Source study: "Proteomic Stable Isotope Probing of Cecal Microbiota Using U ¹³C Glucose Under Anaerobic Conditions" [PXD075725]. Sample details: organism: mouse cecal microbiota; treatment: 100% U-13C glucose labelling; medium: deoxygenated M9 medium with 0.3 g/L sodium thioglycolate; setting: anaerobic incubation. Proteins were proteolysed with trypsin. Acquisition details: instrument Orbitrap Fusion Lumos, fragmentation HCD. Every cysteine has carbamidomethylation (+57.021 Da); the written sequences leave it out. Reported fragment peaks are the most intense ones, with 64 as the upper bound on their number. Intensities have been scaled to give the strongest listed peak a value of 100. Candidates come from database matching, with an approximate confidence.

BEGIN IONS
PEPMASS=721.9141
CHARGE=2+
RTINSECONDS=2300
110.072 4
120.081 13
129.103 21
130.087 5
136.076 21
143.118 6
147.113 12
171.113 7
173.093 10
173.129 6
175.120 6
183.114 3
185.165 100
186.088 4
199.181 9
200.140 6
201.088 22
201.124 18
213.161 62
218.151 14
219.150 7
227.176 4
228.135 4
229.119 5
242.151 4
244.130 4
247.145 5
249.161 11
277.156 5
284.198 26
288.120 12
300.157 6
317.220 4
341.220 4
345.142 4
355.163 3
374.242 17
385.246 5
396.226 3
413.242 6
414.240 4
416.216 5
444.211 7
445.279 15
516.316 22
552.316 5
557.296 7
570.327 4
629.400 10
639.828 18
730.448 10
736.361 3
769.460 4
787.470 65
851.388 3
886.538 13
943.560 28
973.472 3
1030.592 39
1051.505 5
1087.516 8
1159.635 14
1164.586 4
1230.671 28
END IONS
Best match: LVAESGVGTIAAGVAK
Estimated confidence: very high, 99%
Elemental formula: C63H111N17O21; Mass error: -0.3 ppm; Intensity explained: 77%; Backbone bonds with an ion: 14 of 15; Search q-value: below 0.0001
Peak assignments: 129.103 y1-H2O, 130.087 y1-NH3, 143.118 int(VA-CO), 147.113 y1, 171.113 int(VA), 173.093 int(AE-CO), 185.165 a2, 200.140 y2-H2O, 201.088 int(AE), 201.124 y2-NH3, 213.161 b2, 218.151 y2, 228.135 int(AGV), 244.130 int(SGV), 284.198 b3, 288.120 int(AES), 300.157 int(VAE), 317.220 y3, 345.142 int(AESG), 374.242 y4, 385.246 a4, 413.242 b4, 445.279 y5, 516.316 y6, 557.296 b6, 629.400 y7, 730.448 y8, 769.460 y9-H2O, 787.470 y9, 886.538 y10, 943.560 y11, 1030.592 y12, 1159.635 y13, 1230.671 y14
Apparently also in the isolation window: YILSLDQGTTSSR, charge 2, m/z 720.87; its peaks: 175.120 y1, 277.156 b2, 736.361 y7, 851.388 y8, 1051.505 y10, 1164.586 y11